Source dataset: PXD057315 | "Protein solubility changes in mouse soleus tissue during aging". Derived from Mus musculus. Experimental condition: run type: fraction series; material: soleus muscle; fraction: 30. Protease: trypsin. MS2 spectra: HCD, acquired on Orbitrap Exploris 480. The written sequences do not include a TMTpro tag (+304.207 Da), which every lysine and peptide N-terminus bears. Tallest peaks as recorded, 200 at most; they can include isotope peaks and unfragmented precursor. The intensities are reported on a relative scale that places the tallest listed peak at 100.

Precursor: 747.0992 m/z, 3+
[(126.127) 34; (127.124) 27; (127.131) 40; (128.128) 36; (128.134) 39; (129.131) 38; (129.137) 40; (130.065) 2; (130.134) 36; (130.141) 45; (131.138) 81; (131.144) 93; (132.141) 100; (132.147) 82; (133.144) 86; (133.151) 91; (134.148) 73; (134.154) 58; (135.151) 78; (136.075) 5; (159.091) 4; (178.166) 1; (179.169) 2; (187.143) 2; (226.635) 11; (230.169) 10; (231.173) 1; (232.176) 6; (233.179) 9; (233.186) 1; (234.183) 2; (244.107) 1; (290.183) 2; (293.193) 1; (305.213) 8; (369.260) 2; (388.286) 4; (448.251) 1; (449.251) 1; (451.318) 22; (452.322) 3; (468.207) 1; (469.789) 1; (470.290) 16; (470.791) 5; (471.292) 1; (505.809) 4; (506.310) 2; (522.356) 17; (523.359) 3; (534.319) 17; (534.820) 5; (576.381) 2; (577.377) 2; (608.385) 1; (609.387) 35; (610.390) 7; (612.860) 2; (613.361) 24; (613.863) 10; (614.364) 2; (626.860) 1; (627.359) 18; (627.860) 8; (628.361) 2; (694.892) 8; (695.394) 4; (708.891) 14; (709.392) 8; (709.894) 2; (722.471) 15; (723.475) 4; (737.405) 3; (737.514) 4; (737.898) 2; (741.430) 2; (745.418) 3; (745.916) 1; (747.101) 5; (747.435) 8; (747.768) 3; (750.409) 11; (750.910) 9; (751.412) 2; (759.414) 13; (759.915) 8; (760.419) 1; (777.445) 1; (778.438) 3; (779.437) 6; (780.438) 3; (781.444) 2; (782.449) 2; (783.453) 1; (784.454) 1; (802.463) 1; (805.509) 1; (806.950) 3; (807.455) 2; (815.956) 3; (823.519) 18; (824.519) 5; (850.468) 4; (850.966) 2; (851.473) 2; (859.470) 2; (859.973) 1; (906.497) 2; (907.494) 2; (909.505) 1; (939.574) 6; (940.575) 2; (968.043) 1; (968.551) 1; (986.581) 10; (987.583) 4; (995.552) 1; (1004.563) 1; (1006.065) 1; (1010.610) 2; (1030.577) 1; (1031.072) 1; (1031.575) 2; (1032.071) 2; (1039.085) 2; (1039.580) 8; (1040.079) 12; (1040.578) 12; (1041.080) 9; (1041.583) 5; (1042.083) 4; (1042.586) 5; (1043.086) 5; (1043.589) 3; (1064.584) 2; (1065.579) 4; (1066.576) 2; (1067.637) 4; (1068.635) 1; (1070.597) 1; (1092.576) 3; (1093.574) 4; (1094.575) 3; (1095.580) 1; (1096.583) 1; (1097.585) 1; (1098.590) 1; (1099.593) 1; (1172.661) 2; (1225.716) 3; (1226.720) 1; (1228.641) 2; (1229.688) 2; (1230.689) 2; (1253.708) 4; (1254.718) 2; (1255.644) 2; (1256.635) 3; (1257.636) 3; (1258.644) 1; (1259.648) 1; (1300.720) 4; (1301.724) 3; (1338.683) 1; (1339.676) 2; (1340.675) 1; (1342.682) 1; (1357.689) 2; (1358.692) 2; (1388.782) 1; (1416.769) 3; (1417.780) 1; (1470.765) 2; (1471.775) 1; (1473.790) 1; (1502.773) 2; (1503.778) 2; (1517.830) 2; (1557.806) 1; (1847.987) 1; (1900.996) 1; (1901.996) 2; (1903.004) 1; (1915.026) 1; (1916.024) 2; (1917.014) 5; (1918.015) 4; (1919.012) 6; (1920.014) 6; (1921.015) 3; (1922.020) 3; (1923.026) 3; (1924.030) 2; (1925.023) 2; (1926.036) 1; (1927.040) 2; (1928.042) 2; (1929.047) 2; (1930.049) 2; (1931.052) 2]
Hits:
1. KSDAGWYTLSAK, 99%
Modifications: only the fixed ones
Elemental formula: C84[13C]21H166N18[15N]6O28
Calculated mass: 2238.2830 Da
Precursor error: -3.2 ppm
Bonds covered: 10 of 11
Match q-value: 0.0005
Source protein: Myopalladin (Mypn, Q5DTJ9)
Taxon: Mus musculus
Measured neutral mass: 2238.276 Da
Order not fixed by the main ion series: S2-D3
Fragment assignments:
126.127  tag reporter
127.124  tag reporter
127.131  tag reporter
128.128  tag reporter
128.134  tag reporter
129.131  tag reporter
129.137  tag reporter
130.134  tag reporter
130.141  tag reporter
131.138  tag reporter
131.144  tag reporter
132.141  tag reporter
132.147  tag reporter
133.144  tag reporter
133.151  tag reporter
134.148  tag reporter
134.154  tag reporter
135.151  tag reporter
136.075  Y immonium
159.091  W immonium
244.107  internal GW
305.213  whole tag
369.260  b1++
451.318  y1+
452.322  y1+ 13C
470.290  b3++
470.791  b3++ 13C
471.292  b3++ 13C2
505.809  b4++
506.310  b4++ 13C
522.356  y2+
523.359  y2+ 13C
534.319  b5++
534.820  b5++ 13C
609.387  y3+
610.390  y3+ 13C
627.359  b6++
627.860  b6++ 13C
628.361  b6++ 13C2
708.891  b7++
709.392  b7++ 13C
709.894  b7++ 13C2
722.471  y4+
723.475  y4+ 13C
737.514  b1+
741.430  p-NH3+++
747.101  p+++
747.435  p+++ 13C
747.768  p+++ 13C2
750.409  b8-H2O++
750.910  b8-H2O++ 13C
751.412  b8-H2O++ 13C2
759.414  b8++
759.915  b8++ 13C
760.419  b8++ 13C2
805.509  y5-H2O+
806.950  b9-H2O++
807.455  b9-H2O++ 13C
815.956  b9++
823.519  y5+
824.519  y5+ 13C
850.468  b10-H2O++
850.966  b10-H2O++ 13C
851.473  b10-H2O++ 13C2
859.470  b10++
859.973  b10++ 13C
939.574  b3+
940.575  b3+ 13C
986.581  y6+
987.583  y6+ 13C
1010.610  b4+
1067.637  b5+
1068.635  b5+ 13C
1172.661  y7+
1225.716  a6+
1226.720  a6+ 13C
1229.688  y8+
1230.689  y8+ 13C
1253.708  b6+
1254.718  b6+ 13C
1300.720  y9+
1301.724  y9+ 13C
1388.782  a7+
1416.769  b7+
1417.780  b7+ 13C
1502.773  y11+
1503.778  y11+ 13C
1517.830  b8+